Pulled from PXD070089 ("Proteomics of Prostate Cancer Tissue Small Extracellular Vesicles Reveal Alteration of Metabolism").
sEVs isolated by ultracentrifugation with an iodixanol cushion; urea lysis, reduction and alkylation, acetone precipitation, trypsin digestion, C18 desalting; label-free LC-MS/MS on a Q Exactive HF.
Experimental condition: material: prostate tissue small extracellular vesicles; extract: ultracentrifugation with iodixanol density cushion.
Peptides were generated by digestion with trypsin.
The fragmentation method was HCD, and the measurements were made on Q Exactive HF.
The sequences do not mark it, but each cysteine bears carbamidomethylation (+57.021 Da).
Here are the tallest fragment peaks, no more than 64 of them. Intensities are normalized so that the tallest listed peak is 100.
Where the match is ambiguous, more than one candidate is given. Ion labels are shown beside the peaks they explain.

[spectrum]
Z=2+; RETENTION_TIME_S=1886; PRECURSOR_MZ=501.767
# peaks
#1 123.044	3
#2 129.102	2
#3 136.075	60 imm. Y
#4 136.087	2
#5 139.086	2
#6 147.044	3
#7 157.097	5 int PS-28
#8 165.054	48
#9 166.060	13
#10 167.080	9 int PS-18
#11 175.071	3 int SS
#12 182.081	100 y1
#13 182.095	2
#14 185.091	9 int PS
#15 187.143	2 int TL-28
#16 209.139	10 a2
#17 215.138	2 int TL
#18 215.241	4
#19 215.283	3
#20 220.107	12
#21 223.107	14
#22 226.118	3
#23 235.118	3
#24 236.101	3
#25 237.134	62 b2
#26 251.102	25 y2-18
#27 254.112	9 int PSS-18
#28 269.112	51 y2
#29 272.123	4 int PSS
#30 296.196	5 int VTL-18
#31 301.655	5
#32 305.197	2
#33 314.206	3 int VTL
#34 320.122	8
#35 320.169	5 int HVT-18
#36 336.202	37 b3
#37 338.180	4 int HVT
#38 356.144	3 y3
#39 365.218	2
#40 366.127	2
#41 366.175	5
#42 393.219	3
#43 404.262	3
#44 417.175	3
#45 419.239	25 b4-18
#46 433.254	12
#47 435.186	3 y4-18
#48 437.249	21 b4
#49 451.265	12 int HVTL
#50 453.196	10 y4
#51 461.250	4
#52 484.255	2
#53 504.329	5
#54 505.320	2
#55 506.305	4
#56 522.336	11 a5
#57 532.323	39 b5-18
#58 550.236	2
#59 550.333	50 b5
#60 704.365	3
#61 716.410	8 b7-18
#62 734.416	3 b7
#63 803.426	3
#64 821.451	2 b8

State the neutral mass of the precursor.
The neutral mass is 1001.519 Da, from (m/z − 1.00728) × 2.

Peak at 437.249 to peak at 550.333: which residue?
The gap is 113.084, which matches leucine or isoleucine (L/I), residue mass 113.084.

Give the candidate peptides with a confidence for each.
VHVTLPSSY
ID confidence: very high

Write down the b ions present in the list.
b2, b3, b4, b5, b7 and b8.

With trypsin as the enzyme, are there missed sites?
No missed cleavages.

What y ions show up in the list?
y1, y2, y3 and y4.